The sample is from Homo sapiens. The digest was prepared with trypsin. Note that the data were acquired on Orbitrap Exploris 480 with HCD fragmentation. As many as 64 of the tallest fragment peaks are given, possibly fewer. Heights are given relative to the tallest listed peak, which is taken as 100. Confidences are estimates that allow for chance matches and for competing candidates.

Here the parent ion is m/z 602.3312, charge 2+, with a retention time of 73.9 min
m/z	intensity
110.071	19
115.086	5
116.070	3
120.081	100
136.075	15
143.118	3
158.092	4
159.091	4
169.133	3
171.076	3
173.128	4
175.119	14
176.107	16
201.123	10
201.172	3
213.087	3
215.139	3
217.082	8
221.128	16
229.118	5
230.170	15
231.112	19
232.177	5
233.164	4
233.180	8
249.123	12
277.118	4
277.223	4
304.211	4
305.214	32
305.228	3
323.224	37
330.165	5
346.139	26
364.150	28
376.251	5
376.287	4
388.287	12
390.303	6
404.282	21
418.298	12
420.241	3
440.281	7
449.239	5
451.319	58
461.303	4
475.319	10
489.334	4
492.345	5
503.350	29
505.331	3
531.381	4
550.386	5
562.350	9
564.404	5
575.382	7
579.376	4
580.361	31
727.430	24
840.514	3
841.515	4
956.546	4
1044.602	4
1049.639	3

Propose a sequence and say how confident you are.
FTDLFEK[TMTpro]
Match probability: 0.98

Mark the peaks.
F immonium at 120.081, internal DL-CO at 201.123, internal TD at 217.082, a2 at 221.128, internal DL at 229.118, b2-H2O at 231.112, b2 at 249.123, internal FE at 277.118, whole tag at 305.214, internal TDL at 330.165, b3-H2O at 346.139, b3 at 364.150, y1 at 451.319, y2-H2O at 562.350, y2 at 580.361, y3 at 727.430, y4 at 840.514

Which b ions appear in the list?
b2 and b3.

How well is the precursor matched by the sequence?
Theoretical m/z = 602.3327, thus error = -2.4 ppm.